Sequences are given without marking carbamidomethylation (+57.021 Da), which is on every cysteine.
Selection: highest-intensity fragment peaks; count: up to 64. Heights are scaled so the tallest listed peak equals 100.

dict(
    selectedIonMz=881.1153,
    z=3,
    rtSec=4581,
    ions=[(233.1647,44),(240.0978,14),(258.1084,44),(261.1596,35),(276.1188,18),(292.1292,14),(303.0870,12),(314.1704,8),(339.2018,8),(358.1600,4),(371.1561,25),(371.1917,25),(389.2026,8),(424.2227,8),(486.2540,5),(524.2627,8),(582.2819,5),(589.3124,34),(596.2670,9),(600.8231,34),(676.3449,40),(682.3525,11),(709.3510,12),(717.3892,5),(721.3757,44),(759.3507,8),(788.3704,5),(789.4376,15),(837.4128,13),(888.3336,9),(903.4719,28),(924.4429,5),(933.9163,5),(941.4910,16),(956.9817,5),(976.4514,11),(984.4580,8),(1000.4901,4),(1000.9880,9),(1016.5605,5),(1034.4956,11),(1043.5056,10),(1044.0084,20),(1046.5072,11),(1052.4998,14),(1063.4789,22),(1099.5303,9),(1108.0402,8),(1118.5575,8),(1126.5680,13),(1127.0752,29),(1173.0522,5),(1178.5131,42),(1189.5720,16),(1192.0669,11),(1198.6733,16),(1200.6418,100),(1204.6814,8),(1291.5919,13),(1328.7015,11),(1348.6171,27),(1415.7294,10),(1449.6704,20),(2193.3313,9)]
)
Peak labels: y5 589.3124, y6 676.3449, y8 903.4719, y9 1016.5605, y11 1200.6418, y11^2+ 600.8231, y12 1328.7015, y13 1415.7294, y17^2+ 941.4910, y21^2+ 1126.5680, b3 276.1188, b4 389.2026, b5 486.2540, b8 759.3507, b10 984.4580, b3-H2O 258.1084, b4-H2O 371.1917, PQL internal 339.2018, PSAD internal 371.1561, PSADPQ internal 596.2670, PQLQSQ internal 682.3525, y21^2+ M+1 1127.0752
ID: SSTLPSADPQLQSQPSLNLSPVMSR selected as M+1
P(correct): 90%
PTMs: none
Source protein: Transcription factor E2F7 (E2F7, Q96AV8)
Location: 806-830
Taxon: Homo sapiens

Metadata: The biological source of the sample is Homo sapiens. The sample: strain: A549; material: cells; treatment: TNF-alpha; extract: FLAG-TNF receptor complex pull-down, in-gel digestion; method: SILAC labelling; fraction: 3. The protease here was trypsin. Spectra were acquired by HCD fragmentation.